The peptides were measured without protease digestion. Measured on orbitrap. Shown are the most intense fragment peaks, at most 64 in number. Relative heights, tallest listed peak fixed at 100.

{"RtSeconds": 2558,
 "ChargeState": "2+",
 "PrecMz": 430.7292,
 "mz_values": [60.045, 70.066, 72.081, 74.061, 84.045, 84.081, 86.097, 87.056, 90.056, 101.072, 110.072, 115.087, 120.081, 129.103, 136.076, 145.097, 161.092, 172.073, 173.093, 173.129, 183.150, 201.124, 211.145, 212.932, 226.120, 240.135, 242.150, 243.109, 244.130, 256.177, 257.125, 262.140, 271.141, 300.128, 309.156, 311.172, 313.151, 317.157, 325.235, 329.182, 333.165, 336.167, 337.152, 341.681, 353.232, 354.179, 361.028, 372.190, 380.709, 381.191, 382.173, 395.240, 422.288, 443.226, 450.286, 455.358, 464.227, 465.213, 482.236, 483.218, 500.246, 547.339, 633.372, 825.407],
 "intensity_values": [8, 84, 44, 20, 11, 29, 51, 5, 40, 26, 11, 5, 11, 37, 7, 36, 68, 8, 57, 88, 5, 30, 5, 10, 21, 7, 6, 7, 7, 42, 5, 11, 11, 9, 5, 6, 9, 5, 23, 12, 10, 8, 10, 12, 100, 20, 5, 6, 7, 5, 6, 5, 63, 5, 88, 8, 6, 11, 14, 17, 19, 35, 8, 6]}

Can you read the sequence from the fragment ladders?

A precursor at m/z 430.7292 with charge 2+ means a neutral mass of 859.444 Da.

y series, read from the C-terminus, beginning at water plus a proton (19.018):
y1 90.056: +71.038 = A
y2 161.092: +71.036 = A
y3 262.140: +101.048 = T
From the final y ion to the whole peptide (MH+): 598.31 = an open gap

b series (read from the N-terminus; start 1.007, a proton):
b2 201.124: +200.117 = possibly L/I + S, or T + V
b3 329.182: +128.058 = Q
b4 443.226: +114.044 = N
b5 500.246: +57.020 = G

Between the cleavages of b 500.246 and y 262.140, by the precursor mass: 99.07 = V

The steps fix <gap 200.117>QNGVTAA, where a mass stands for residues that they leave open.

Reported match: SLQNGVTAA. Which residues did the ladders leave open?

Gap 200.117 -> SL (200.116)
The peptide's calculated mass is 859.440 Da.

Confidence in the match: very strong
Fragment assignments:
- 60.045: a1
- 72.081: Imm-V
- 74.061: Imm-T
- 84.045: Imm-Q-NH3
- 86.097: Imm-L/I
- 87.056: Imm-N
- 90.056: y1
- 101.072: Imm-Q
- 161.092: y2
- 173.129: a2
- 201.124: b2
- 244.130: y3-H2O
- 262.140: y3
- 271.141: NGV internal
- 300.128: QNG internal
- 311.172: b3-H2O
- 329.182: b3
- 372.190: NGVT internal
- 443.226: b4
- 482.236: b5-H2O
- 483.218: b5-NH3
- 500.246: b5